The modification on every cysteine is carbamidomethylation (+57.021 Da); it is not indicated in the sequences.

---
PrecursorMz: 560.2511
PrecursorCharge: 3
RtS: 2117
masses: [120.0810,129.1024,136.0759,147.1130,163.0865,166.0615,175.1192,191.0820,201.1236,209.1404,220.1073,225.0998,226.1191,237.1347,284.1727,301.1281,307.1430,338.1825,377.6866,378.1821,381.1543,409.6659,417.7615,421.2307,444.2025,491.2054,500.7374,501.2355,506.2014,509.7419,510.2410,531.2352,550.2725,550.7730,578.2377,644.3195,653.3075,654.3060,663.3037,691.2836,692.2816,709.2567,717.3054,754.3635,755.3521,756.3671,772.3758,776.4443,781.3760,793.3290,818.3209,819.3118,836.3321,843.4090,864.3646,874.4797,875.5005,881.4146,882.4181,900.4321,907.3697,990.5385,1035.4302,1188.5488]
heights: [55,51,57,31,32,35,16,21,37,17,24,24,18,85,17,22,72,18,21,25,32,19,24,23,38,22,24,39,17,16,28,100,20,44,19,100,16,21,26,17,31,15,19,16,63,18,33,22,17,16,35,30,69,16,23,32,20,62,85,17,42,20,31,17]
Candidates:
  [Carbamyl]-FYHSNSGAQLSHCK - 99%
Modified residues: carbamylation on the N-terminus | Chemical formula: C71H103N23O23S | Calculated mass: 1677.7318 Da | Cleavages seen: 13 of 13 | Source protein: Cip1-interacting zinc finger protein (CIZ1, Q9ULV3) | Stretches of unproven order: none
Ion assignments:
| m/z | ion |
|---|---|
| 120.0810 | F immonium |
| 129.1024 | y1-18 |
| 136.0759 | Y immonium |
| 147.1130 | y1 |
| 163.0865 | a1 |
| 191.0820 | b1 |
| 201.1236 | internal LS |
| 225.0998 | internal HS |
| 301.1281 | internal YH |
| 307.1430 | y2 |
| 338.1825 | internal LSH |
| 377.6866 | y6-18(2+) |
| 378.1821 | y6-17(2+) |
| 381.1543 | b6-18(2+) |
| 409.6659 | b7-18(2+) |
| 444.2025 | y3 |
| 491.2054 | b3 |
| 531.2352 | y4 |
| 578.2377 | b4 |
| 644.3195 | y5 |
| 654.3060 | y12-18(2+) |
| 663.3037 | y12(2+) |
| 692.2816 | b5 |
| 754.3635 | y6-18 |
| 755.3521 | y6-17 |
| 772.3758 | y6 |
| 818.3209 | b7-18 |
| 819.3118 | b7-17 |
| 836.3321 | b7 |
| 843.4090 | y7 |
| 882.4181 | y8-18 |
| 900.4321 | y8 |
| 907.3697 | b8 |
| 1035.4302 | b9 |
| 1188.5488 | y11 |

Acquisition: The sample was taken from Homo sapiens. Experimental condition: strain: U2OS; treatment: hydroxyurea; time: 2 h; extract: His10-SUMO-2 conjugate purification (denaturing). Cleavage enzyme: trypsin. The experiment used HCD for fragmentation.